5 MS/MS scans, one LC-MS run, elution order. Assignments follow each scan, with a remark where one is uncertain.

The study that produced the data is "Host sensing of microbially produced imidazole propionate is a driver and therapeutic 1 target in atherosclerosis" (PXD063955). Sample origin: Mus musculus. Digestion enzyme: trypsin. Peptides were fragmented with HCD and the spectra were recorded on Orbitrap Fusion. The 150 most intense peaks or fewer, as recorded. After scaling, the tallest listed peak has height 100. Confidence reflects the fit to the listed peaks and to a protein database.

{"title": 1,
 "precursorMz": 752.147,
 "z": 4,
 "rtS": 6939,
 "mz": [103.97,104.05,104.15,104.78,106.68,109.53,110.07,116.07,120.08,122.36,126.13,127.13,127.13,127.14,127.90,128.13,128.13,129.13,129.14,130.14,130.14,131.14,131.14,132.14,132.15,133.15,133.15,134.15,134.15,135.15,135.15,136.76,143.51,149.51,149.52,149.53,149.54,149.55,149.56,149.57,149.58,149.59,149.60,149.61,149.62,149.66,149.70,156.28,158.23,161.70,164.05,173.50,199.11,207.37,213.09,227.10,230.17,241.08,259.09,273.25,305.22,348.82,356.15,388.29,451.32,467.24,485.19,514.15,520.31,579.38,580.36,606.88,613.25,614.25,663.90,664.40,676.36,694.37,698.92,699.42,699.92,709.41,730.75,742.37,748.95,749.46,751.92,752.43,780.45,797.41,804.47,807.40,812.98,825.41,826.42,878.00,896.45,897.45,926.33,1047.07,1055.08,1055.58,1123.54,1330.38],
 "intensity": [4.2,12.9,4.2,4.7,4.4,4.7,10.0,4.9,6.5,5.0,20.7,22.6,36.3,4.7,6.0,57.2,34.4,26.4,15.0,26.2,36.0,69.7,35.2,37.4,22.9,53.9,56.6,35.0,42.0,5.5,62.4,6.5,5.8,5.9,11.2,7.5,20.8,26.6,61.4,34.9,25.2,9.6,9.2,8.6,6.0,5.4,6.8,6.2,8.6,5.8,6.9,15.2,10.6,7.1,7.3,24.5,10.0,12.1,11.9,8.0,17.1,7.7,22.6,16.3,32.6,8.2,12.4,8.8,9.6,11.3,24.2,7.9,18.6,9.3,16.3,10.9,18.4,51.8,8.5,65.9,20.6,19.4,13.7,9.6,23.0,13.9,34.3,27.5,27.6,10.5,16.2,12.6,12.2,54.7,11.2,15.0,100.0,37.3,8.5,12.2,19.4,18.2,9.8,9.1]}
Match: [+304.2071]-SQSSMAPEEEQVANK[+304.2071]AEEK[+304.2071] at M+1 (confidence 95%)
Mods: a TMTpro tag on the N-terminus, a TMTpro tag on K15 and a TMTpro tag on K19
Monoisotopic mass: 3003.5641 Da
Share of listed intensity explained: 72%
Cleavages seen: 13 of 18
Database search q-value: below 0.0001
What each peak is: 451.32 y1+, 580.36 y2+, 709.41 y3+, 780.45 y4+, 606.88 y5++, 663.90 y6++, 699.42 y7++, 748.95 y8++, 812.98 y9++, 1055.08 y13++, 520.31 b2+, 694.37 b4+, 825.41 b5+, 896.45 b6+, 804.47 y9-NH3++, 676.36 b4-H2O+, 807.40 b5-H2O+, 797.41 a5+, 199.11 PE-CO internal, 227.10 PE internal, 241.08 EE-H2O internal, 259.09 EE internal, 356.15 PEE internal, 485.19 PEEE internal, 613.25 PEEEQ internal, 104.05 immonium M, 305.22 tag ion, 126.13 reporter, 127.13 reporter, 127.13 reporter, 127.14 reporter, 128.13 reporter, 128.13 reporter, 129.13 reporter, 129.14 reporter, 130.14 reporter, 130.14 reporter, 131.14 reporter, 131.14 reporter, 132.14 reporter, 132.15 reporter, 133.15 reporter, 133.15 reporter, 134.15 reporter, 134.15 reporter, 135.15 reporter, 135.15 reporter, 614.25 PEEEQ internal M+1, 664.40 y6++ M+1, 699.92 y7++ M+1, 749.46 y8++ M+1, 826.42 b5+ M+1, 897.45 b6+ M+1, 1055.58 y13++ M+1

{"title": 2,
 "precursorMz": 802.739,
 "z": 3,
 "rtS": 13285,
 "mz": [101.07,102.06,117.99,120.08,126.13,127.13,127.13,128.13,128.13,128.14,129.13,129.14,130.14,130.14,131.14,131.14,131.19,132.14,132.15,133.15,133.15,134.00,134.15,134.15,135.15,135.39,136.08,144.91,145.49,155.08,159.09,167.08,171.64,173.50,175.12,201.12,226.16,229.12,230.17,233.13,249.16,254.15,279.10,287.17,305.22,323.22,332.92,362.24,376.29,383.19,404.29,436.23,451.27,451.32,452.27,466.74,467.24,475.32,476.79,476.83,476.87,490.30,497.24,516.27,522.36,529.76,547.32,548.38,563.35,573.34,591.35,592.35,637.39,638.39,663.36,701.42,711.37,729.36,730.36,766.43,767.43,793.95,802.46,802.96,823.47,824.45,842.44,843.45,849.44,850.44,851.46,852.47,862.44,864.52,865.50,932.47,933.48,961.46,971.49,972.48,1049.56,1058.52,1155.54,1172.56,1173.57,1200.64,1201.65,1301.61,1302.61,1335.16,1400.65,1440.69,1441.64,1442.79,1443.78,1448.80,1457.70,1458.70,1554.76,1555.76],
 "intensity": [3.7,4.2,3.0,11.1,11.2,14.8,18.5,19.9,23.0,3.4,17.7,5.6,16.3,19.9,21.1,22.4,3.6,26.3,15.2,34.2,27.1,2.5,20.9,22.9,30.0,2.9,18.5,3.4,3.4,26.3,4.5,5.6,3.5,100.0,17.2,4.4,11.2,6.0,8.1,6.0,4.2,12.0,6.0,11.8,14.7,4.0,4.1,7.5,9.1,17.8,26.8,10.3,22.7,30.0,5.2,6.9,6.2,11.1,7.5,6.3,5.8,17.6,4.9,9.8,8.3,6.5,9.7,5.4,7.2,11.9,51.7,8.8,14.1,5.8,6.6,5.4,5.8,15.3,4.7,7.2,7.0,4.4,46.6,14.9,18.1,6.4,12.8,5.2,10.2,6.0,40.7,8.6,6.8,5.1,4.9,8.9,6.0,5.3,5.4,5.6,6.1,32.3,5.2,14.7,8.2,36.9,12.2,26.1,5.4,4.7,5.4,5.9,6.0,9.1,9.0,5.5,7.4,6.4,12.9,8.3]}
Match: [+304.2071]-GQTPYPGVENSEIYDYLR at M+1 (confidence 99%)
Mods: a TMTpro tag on the N-terminus
Monoisotopic mass: 2404.1871 Da
Share of listed intensity explained: 56%
Cleavages seen: 13 of 17
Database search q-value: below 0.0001
What each peak is: 175.12 y1+, 451.27 y3+, 729.36 y5+, 842.44 y6+, 971.49 y7+, 1058.52 y8+, 529.76 y8++, 1172.56 y9+, 1301.61 y10+, 1457.70 y12+, 1554.76 y13+, 362.24 b1+, 490.30 b2+, 591.35 b3+, 851.46 b5+, 1155.54 y9-NH3+, 573.34 b3-H2O+, 563.35 a3+, 823.47 a5+, 254.15 PGV internal, 383.19 PGVE internal, 497.24 PGVEN internal, 101.07 immonium Q, 102.06 immonium E, 136.08 immonium Y, 305.22 tag ion, 126.13 reporter, 127.13 reporter, 127.13 reporter, 128.13 reporter, 128.13 reporter, 128.14 reporter, 129.13 reporter, 129.14 reporter, 130.14 reporter, 130.14 reporter, 131.14 reporter, 131.14 reporter, 132.14 reporter, 132.15 reporter, 133.15 reporter, 133.15 reporter, 134.15 reporter, 134.15 reporter, 135.15 reporter, 452.27 y3+ M+1, 592.35 b3+ M+1, 730.36 y5+ M+1, 843.45 y6+ M+1, 852.47 b5+ M+1, 972.48 y7+ M+1, 1173.57 y9+ M+1, 1302.61 y10+ M+1, 1458.70 y12+ M+1, 1555.76 y13+ M+1

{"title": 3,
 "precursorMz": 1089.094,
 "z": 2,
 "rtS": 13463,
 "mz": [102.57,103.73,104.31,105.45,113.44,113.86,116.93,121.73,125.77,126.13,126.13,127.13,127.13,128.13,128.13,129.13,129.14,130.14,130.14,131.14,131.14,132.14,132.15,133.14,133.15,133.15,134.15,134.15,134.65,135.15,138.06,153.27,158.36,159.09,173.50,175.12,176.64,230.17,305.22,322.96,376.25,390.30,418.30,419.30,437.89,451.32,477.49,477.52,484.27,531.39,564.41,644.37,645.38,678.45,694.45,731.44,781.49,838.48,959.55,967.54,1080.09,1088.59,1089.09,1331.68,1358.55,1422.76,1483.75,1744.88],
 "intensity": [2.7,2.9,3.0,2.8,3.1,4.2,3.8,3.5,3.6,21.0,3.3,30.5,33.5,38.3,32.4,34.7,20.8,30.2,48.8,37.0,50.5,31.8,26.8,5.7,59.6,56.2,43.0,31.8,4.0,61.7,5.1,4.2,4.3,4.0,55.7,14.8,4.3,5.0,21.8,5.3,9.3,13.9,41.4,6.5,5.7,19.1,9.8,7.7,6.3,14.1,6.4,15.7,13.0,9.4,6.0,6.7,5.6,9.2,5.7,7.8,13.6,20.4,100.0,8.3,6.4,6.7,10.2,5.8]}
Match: [+304.2071]-IIYSGEELEC[+57.0215]NLK[+304.2071] at M+1 (confidence 99%)
Mods: a TMTpro tag on the N-terminus, carbamidomethylation on C10 and a TMTpro tag on K13
Monoisotopic mass: 2175.1743 Da
Share of listed intensity explained: 70%
Cleavages seen: 9 of 12
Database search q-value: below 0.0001
What each peak is: 451.32 y1+, 564.41 y2+, 678.45 y3+, 838.48 y4+, 418.30 b1+, 531.39 b2+, 694.45 b3+, 781.49 b4+, 967.54 b6+, 390.30 a1+, 1080.09 prec-NH3++, 305.22 tag ion, 126.13 reporter, 126.13 reporter, 127.13 reporter, 127.13 reporter, 128.13 reporter, 128.13 reporter, 129.13 reporter, 129.14 reporter, 130.14 reporter, 130.14 reporter, 131.14 reporter, 131.14 reporter, 132.14 reporter, 132.15 reporter, 133.14 reporter, 133.15 reporter, 133.15 reporter, 134.15 reporter, 134.15 reporter, 135.15 reporter, 419.30 b1+ M+1

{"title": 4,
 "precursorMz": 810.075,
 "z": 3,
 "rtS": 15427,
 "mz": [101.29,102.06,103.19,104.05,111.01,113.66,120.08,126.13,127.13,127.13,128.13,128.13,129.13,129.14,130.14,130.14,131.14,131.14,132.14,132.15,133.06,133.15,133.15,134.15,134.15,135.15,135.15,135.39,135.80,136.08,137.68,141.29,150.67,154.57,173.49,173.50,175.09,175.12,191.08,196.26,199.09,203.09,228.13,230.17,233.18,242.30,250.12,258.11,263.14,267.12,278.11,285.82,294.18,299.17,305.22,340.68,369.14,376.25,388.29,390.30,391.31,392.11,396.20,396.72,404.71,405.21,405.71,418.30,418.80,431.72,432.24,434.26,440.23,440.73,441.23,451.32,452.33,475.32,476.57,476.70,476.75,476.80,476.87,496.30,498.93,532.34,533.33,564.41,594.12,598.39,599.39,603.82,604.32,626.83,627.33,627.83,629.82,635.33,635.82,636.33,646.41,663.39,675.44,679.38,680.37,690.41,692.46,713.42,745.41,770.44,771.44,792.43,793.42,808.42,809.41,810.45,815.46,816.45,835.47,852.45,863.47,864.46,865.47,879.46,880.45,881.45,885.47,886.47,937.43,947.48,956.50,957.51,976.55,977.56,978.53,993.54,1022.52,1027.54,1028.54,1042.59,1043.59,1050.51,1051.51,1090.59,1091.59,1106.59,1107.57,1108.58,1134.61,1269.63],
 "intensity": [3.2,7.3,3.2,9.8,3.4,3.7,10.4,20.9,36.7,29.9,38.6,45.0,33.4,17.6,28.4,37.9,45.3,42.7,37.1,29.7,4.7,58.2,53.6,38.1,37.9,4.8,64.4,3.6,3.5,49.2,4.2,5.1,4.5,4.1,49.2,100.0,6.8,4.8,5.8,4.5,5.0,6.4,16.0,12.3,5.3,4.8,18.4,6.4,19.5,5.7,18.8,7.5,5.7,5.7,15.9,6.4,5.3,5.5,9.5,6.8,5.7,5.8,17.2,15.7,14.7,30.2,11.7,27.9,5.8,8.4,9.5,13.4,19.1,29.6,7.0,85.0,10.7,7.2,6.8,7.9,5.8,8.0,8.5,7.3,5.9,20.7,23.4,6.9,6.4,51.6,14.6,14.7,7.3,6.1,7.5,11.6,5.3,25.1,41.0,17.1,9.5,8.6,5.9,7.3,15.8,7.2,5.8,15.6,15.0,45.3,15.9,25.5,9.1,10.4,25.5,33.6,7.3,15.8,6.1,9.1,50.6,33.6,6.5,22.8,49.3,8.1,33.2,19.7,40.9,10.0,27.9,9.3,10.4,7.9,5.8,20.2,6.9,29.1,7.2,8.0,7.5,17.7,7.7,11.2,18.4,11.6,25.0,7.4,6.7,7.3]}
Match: [+304.2071]-LN[+0.9840]M[+15.9949]EAINYMAADGDFK[+304.2071] (confidence 85%); or other (confidence 15%)
Mods: a TMTpro tag on the N-terminus, deamidation on N2, oxidation on M3 and a TMTpro tag on K16
Monoisotopic mass: 2427.1947 Da
Share of listed intensity explained: 53%
Cleavages seen: 13 of 15
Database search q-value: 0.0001
What each peak is: 451.32 y1+, 598.39 y2+, 713.42 y3+, 770.44 y4+, 885.47 y5+, 956.50 y6+, 1027.54 y7+, 418.30 b1+, 533.33 b2+, 680.37 b3+, 880.45 b5+, 993.54 b6+, 1107.57 b7+, 745.41 b4-CH4SO+, 816.45 b5-CH4SO+, 390.30 a1+, 852.45 a5+, 258.11 AAD internal, 299.17 AIN internal, 392.11 N[+0.9840]M[+15.9949]E internal, 102.06 immonium E, 104.05 immonium M, 120.08 immonium F, 136.08 immonium Y, 305.22 tag ion, 126.13 reporter, 127.13 reporter, 127.13 reporter, 128.13 reporter, 128.13 reporter, 129.13 reporter, 129.14 reporter, 130.14 reporter, 130.14 reporter, 131.14 reporter, 131.14 reporter, 132.14 reporter, 132.15 reporter, 133.15 reporter, 133.15 reporter, 134.15 reporter, 134.15 reporter, 135.15 reporter, 135.15 reporter, 452.33 y1+ M+1, 599.39 y2+ M+1, 771.44 y4+ M+1, 881.45 b5+ M+1, 886.47 y5+ M+1, 957.51 y6+ M+1, 1028.54 y7+ M+1, 1108.58 b7+ M+1

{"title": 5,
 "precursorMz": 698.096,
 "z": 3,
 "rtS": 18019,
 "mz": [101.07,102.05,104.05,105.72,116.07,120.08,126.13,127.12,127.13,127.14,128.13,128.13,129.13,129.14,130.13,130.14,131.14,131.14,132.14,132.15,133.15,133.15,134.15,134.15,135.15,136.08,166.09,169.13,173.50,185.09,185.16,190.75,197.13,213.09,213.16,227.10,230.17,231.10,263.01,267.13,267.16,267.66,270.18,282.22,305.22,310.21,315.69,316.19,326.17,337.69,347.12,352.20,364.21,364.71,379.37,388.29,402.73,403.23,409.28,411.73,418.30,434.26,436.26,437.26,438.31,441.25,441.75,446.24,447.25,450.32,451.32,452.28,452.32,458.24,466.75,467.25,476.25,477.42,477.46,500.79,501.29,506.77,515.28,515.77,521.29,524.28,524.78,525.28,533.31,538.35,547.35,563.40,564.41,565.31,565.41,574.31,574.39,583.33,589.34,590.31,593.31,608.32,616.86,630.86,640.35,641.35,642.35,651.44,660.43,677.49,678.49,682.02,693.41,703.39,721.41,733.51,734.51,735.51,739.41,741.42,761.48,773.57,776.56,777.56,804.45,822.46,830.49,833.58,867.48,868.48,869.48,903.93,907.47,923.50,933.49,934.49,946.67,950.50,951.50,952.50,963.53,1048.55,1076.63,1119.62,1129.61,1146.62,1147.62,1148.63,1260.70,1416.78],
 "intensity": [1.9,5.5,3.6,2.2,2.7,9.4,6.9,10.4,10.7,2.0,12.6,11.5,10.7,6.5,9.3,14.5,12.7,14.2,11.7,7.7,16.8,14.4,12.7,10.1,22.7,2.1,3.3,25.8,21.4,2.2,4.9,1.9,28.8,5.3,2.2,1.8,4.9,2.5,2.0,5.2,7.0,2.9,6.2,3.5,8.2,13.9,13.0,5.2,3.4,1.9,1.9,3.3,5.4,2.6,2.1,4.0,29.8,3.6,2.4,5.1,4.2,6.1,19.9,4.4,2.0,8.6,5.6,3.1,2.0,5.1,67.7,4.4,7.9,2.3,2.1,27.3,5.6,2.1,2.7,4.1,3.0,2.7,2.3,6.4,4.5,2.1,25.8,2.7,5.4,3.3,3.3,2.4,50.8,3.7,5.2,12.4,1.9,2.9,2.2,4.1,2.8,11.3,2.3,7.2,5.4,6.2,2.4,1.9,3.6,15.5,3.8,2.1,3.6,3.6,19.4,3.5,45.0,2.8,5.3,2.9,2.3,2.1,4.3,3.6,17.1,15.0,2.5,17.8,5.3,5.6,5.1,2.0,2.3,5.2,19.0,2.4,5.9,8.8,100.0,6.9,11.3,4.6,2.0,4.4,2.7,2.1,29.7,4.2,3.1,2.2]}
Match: [+304.2071]-MPPPPGFSTVVLLK[+304.2071] at M+1 (confidence 80%); or other (confidence 20%)
What each peak is: 451.32 y1+, 564.41 y2+, 677.49 y3+, 776.56 y4+, 436.26 b1+, 533.31 b2+, 104.05 immonium M, 120.08 immonium F, 305.22 tag ion, 126.13 reporter, 127.12 reporter, 127.13 reporter, 127.14 reporter, 128.13 reporter, 128.13 reporter, 129.13 reporter, 129.14 reporter, 130.13 reporter, 130.14 reporter, 131.14 reporter, 131.14 reporter, 132.14 reporter, 132.15 reporter, 133.15 reporter, 133.15 reporter, 134.15 reporter, 134.15 reporter, 135.15 reporter, 437.26 b1+ M+1, 452.32 y1+ M+1, 565.41 y2+ M+1, 678.49 y3+ M+1, 777.56 y4+ M+1